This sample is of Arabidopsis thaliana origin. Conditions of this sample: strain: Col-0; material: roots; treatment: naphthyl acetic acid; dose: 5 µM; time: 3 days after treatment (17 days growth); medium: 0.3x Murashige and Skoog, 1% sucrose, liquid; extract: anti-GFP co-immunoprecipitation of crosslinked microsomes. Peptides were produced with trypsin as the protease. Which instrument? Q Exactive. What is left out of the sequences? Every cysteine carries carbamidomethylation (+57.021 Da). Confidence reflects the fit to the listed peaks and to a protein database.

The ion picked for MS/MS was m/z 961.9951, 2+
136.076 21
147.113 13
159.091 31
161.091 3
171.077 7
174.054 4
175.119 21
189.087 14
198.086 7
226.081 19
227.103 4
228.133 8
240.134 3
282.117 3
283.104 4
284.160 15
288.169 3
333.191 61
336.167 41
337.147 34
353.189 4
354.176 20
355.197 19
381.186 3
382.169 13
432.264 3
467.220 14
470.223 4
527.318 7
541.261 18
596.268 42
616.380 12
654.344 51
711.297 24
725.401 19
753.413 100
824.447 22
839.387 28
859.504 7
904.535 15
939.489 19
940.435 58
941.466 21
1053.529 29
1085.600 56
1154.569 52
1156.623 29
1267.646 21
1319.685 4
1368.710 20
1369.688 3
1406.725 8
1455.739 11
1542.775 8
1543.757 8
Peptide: TSLGSASYAPEKDALVWK (0.99)
Molecular formula: C87H135N21O28
Precursor mass error: -1.5 ppm
Backbone bonds with an ion: 10 of 17
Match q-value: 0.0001
Precursor neutral mass: 1921.976 Da
Stretches of unproven order: T1-S2, L3-A6, P10-E11, K12-D13, A14-L15
Marked peaks:
136.076 21 immonium Y
147.113 13 y1
159.091 31 immonium W
161.091 3 a2
171.077 7 b2-H2O
174.054 4 ?
175.119 21 ?
189.087 14 b2
198.086 7 ?
226.081 19 ?
227.103 4 ?
228.133 8 ?
240.134 3 ?
282.117 3 ?
283.104 4 ?
284.160 15 b3-H2O
288.169 3 ?
333.191 61 y2
336.167 41 ?
337.147 34 ?
353.189 4 ?
354.176 20 ?
355.197 19 internal-PEK
381.186 3 ?
382.169 13 ?
432.264 3 y3
467.220 14 ?
470.223 4 internal-PEKD
527.318 7 ?
541.261 18 internal-PEKDA
596.268 42 ?
616.380 12 y5
654.344 51 internal-PEKDAL
711.297 24 ?
725.401 19 ?
753.413 100 ?
824.447 22 ?
839.387 28 ?
859.504 7 y7
904.535 15 ?
939.489 19 ?
940.435 58 ?
941.466 21 ?
1053.529 29 ?
1085.600 56 y9
1154.569 52 ?
1156.623 29 y10
1267.646 21 ?
1319.685 4 y11
1368.710 20 ?
1369.688 3 ?
1406.725 8 y12
1455.739 11 ?
1542.775 8 ?
1543.757 8 ?